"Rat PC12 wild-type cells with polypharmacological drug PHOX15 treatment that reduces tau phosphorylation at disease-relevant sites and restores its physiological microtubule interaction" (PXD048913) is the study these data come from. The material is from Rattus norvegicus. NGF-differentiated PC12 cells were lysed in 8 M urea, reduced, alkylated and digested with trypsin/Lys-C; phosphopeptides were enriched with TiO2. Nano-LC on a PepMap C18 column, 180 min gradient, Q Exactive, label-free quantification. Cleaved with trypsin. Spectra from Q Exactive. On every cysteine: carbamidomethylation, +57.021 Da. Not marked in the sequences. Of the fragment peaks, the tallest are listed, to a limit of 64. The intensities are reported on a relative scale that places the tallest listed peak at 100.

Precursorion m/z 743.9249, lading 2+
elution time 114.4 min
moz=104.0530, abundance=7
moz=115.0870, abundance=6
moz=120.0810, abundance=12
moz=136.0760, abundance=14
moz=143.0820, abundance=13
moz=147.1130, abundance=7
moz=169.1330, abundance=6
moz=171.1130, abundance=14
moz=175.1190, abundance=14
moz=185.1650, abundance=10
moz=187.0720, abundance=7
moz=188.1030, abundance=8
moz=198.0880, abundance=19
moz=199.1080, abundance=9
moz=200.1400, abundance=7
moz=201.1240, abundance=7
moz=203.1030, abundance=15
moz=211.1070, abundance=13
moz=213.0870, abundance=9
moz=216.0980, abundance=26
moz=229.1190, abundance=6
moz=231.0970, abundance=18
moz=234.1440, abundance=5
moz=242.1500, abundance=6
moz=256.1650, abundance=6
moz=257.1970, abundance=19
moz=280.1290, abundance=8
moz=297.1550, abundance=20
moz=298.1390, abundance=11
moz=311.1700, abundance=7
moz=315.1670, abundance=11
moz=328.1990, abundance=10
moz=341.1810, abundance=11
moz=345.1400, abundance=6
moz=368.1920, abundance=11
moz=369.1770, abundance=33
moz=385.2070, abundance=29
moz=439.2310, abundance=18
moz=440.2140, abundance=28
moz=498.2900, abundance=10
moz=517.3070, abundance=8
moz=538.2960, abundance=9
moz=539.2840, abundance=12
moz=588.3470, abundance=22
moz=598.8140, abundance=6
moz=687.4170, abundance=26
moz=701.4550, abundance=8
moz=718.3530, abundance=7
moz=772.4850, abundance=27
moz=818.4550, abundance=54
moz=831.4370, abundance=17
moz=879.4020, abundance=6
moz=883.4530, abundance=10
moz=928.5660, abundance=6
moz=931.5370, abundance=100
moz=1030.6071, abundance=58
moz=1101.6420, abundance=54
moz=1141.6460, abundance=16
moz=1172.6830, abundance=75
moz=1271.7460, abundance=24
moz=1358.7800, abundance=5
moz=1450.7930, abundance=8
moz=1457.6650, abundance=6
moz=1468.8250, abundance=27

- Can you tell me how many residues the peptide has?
  Residues: 14.

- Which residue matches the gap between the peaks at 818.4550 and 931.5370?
  The distance between the peaks is 113.0820, which fits the residue mass of leucine or isoleucine (L/I), 113.0841.

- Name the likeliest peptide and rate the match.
  QSVAAVLMVAQLTR, 99%

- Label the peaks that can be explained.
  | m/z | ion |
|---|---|
| 104.0530 | immonium M |
| 115.0870 | int. AA-CO |
| 143.0820 | int. AA |
| 171.1130 | int. VA |
| 175.1190 | y1 |
| 188.1030 | a2 |
| 198.0880 | b2-H2O |
| 216.0980 | b2 |
| 242.1500 | int. QL |
| 297.1550 | b3-H2O |
| 298.1390 | b3-NH3 |
| 315.1670 | b3 |
| 368.1920 | b4-H2O |
| 369.1770 | b4-NH3 |
| 439.2310 | b5-H2O |
| 440.2140 | b5-NH3 |
| 517.3070 | y4 |
| 538.2960 | b6-H2O |
| 539.2840 | b6-NH3 |
| 588.3470 | y5 |
| 687.4170 | y6 |
| 818.4550 | y7 |
| 931.5370 | y8 |
| 1030.6071 | y9 |
| 1101.6420 | y10 |
| 1172.6830 | y11 |
| 1271.7460 | y12 |
| 1358.7800 | y13 |

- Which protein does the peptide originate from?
  Multifunctional protein CAD (Cad, A0A8I5ZMM2), residues 1673 to 1686.

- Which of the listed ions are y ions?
  y1, y4, y5, y6, y7, y8, y9, y10, y11, y12 and y13.

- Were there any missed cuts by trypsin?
  None were missed.